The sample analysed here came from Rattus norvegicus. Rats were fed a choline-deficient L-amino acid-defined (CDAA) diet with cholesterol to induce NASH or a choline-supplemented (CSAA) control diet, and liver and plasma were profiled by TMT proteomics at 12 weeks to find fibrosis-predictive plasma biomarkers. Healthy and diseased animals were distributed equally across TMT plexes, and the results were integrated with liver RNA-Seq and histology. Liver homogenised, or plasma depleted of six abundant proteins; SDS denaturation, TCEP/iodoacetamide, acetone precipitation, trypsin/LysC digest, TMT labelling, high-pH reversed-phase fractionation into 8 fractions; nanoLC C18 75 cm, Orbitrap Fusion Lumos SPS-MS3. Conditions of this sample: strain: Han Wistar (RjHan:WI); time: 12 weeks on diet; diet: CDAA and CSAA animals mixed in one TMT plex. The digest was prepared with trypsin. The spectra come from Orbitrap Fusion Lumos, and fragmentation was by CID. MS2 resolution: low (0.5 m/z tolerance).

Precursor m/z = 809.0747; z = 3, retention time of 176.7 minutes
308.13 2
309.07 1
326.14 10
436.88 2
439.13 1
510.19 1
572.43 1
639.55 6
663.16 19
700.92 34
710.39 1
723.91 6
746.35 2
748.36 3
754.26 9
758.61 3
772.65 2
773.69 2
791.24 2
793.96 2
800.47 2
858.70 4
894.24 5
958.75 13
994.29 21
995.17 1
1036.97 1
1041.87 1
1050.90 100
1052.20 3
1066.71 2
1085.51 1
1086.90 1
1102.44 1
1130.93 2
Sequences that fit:
  [TMT6plex]-AK[TMT6plex]LTPGC[Carbamidomethyl]EAEAEAEAIC[Carbamidomethyl]F | 0.99
Molecular formula: C99[13C]8H171N23[15N]2O34S2; Monoisotopic mass: 2424.2071 Da; Cleavages seen: 7 of 17; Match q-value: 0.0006; Source protein: Fatty acid synthase (Fasn, P12785); Species: Rattus norvegicus; Precursor neutral mass: 2424.202 Da; Termini: one end was not made by the enzyme; Order not shown by the fragments: A1-E10, C17-F18
Matched peaks: y2-H2O at 308.13, y2 at 326.14, b10²⁺ at 758.61, b11²⁺ at 793.96, b12²⁺ at 858.70, b13²⁺ at 894.24, b14²⁺ at 958.75, b15²⁺ at 994.29, b16²⁺ at 1050.90